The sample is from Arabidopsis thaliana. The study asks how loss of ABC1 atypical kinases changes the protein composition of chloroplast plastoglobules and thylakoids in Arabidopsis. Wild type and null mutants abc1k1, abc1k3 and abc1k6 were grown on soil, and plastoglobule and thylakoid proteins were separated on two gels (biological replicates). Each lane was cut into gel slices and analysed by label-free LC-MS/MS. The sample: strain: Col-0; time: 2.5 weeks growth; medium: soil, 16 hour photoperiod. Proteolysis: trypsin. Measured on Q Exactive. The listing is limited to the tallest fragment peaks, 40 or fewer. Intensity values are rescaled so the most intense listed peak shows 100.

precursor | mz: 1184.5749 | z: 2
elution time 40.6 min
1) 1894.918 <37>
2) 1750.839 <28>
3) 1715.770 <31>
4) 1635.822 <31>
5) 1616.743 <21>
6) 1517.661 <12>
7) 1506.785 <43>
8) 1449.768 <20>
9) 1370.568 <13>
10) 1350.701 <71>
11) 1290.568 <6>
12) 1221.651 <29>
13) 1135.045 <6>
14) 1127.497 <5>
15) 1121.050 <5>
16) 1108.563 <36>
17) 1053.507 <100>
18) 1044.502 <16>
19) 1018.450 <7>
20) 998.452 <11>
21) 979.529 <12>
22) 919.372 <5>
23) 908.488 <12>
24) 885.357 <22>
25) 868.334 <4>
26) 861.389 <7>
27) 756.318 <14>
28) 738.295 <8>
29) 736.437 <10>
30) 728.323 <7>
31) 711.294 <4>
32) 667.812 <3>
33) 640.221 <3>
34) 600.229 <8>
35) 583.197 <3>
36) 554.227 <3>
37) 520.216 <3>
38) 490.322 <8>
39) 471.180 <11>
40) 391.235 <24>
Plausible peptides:
#1 VYPNGSDEGVEIEAGDFVVFPK	0.99
Modified residues: none | Molecular formula: C108H158N24O36 | Precursor error: +3.5 ppm | Intensity explained: 74% | Cleavages seen: 15 of 21 | Neutral mass: 2367.135 Da | Stretches of unproven order: P3-N4, G5-S6, F17-V19, F20-K22
Annotation: y3 (391.235); int PNGSD (471.180); int PNGSDE (600.229); y6 (736.437); y8 (908.488); b9 (919.372); y9 (979.529); b10 (1018.450); y20-18(2+) (1044.502); y20(2+) (1053.507); y10 (1108.563); y21(2+) (1135.045); y11 (1221.651); y12 (1350.701); y13 (1449.768); y14 (1506.785); b15 (1517.661); y15 (1635.822); y16 (1750.839); y18 (1894.918)